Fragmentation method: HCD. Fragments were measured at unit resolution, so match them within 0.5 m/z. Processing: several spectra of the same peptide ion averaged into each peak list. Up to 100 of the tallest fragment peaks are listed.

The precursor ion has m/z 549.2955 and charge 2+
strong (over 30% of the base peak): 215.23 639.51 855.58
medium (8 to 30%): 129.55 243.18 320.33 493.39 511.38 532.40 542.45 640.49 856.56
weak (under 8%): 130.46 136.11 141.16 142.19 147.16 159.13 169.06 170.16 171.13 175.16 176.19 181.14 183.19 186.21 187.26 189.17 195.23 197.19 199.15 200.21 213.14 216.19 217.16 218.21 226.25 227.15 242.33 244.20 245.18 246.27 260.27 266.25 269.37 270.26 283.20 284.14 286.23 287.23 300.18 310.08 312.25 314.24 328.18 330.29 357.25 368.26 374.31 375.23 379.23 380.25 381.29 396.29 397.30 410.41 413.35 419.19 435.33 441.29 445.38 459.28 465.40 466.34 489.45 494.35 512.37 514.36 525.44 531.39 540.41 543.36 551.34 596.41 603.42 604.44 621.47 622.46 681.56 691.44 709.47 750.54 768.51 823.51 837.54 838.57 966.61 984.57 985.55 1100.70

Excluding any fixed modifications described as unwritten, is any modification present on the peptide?
No, nothing to report.

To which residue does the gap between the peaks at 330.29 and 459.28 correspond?
The gap equals 128.99 and corresponds to glutamate (E), which has a residue mass of 129.04.

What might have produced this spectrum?
IESEPPANIK
Match confidence: confident
Other candidates: n/a

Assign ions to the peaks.
147.16 y1 | 374.31 y3 | 445.38 y4 | 542.45 y5 | 639.51 y6 | 320.33 y6^2 | 768.51 y7 | 855.58 y8 | 984.57 y9 | 243.18 b2 | 330.29 b3 | 459.28 b4 | 621.47 y6-H2O | 622.46 y6-NH3 | 750.54 y7-H2O | 966.61 y9-H2O | 312.25 b3-H2O | 441.29 b4-H2O | 215.23 a2 | 543.36 y5 isotope | 640.49 y6 isotope | 856.56 y8 isotope | 985.55 y9 isotope

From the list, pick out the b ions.
b2, b3 and b4.